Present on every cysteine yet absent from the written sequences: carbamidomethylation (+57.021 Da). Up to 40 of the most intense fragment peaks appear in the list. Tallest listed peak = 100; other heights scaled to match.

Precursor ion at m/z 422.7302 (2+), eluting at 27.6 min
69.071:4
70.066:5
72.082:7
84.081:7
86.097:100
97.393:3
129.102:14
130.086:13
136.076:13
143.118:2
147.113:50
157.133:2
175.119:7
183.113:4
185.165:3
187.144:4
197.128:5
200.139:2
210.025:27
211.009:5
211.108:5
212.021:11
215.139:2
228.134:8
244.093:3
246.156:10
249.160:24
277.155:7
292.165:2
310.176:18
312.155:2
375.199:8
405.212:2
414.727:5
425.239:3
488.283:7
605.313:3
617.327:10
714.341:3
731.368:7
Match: LNELEAR
Match confidence: about even, 50%
Other possibilities: INELEAR [about even, 50%]
Measured neutral mass: 843.446 Da
Peak annotations (top candidate): 175.119 = y1, 246.156 = y2, 375.199 = y3, 488.283 = y4, 617.327 = y5, 731.368 = y6, 228.134 = b2, 714.341 = y6-NH3, 211.108 = b2-NH3, 200.139 = a2, 86.097 = Imm-L/I

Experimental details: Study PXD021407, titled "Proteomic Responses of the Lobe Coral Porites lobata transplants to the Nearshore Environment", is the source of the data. Derived from Porites lobata. Coral host S9 fraction in 6 M urea, centrifuged to remove zooxanthellae; reduced, alkylated, trypsin-digested; nanoLC C18 (5-35% acetonitrile, 90 min) on Q Exactive, top-20 DDA, triplicate injections, QC every 5th injection. Experimental condition: material: coral fragment; extract: host S9 post-mitochondrial protein fraction, tryptic digest. Cleaved with trypsin. Acquisition details: instrument Q Exactive, fragmentation HCD.